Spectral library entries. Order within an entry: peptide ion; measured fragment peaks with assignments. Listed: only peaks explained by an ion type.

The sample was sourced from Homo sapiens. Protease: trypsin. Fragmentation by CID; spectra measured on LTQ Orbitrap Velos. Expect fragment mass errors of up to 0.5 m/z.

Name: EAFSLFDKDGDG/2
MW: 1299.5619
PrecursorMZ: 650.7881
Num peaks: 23
330.3 7 b3-H2O
348.4 6 b3
417.2 15 b4-H2O
435.4 6 b4
491.3 8 y5
520.3 7 a5
530.3 25 b5-H2O
548.4 11 b5
550.8 15 y10 2+
586.5 9 y11 2+
606.4 44 y6
607.3 6 y6 isotope
613.5 38 b11 2+
642.0 21 prec-H2O 2+
677.5 10 b6-H2O
695.6 7 b6
753.4 100 y7
754.6 23 y7 isotope
866.6 14 y8
867.7 6 y8 isotope
953.6 21 y9
954.6 12 y9 isotope
1110.7 9 b10
Reliability: 99%

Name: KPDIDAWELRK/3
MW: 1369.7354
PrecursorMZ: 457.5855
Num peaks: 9
159.2 4 W immonium
341.3 3 b3
401.9 28 y6 2+
416.3 14 y3
417.5 4 y3 isotope
545.4 12 y4
546.4 4 y4 isotope
569.4 8 b5
622.2 100 y10 2+
Reliability: 99%

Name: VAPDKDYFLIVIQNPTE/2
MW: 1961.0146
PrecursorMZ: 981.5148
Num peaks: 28
328.2 8 y3-H2O
346.1 17 y3
460.1 28 y4
570.4 6 y5-H2O
588.2 18 y5
701.3 45 y6
702.3 12 y6 isotope
782.5 6 y7-H2O
789.5 12 b7
800.5 64 y7
801.5 27 y7 isotope
913.5 14 y8
914.6 7 y8 isotope
936.4 12 b8
937.6 6 b8 isotope
1026.6 9 y9
1049.6 18 b9
1050.7 11 b9 isotope
1156.8 3 y10-NH3
1162.6 100 b10
1163.6 50 b10 isotope
1261.7 59 b11
1262.7 43 b11 isotope
1374.8 24 b12
1375.8 15 b12 isotope
1502.8 6 b13
1616.9 14 b14
1618.0 9 b14 isotope
Reliability: 99%

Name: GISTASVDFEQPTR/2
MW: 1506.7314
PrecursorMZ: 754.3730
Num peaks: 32
373.2 84 y3
374.1 9 y3 isotope
484.3 8 y4-NH3
501.2 54 y4
502.3 9 y4 isotope
575.2 7 y10 2+
598.4 13 b7-H2O
616.4 13 b7
617.5 7 b7 isotope
630.4 44 y5
631.5 13 y5 isotope
669.5 25 y12 2+
713.4 11 b8-H2O
731.4 19 b8
745.5 40 prec-H2O 2+
777.6 40 y6
778.7 11 y6 isotope
860.6 8 b9-H2O
874.4 8 y7-H2O
878.5 12 b9
892.5 100 y7
893.5 27 y7 isotope
991.6 27 y8
992.7 15 y8 isotope
1007.6 14 b10
1060.7 7 y9-H2O
1078.6 61 y9
1079.6 35 y9 isotope
1117.6 22 b11-H2O
1135.6 32 b11
1136.7 12 b11 isotope
1149.6 11 y10
Reliability: 99%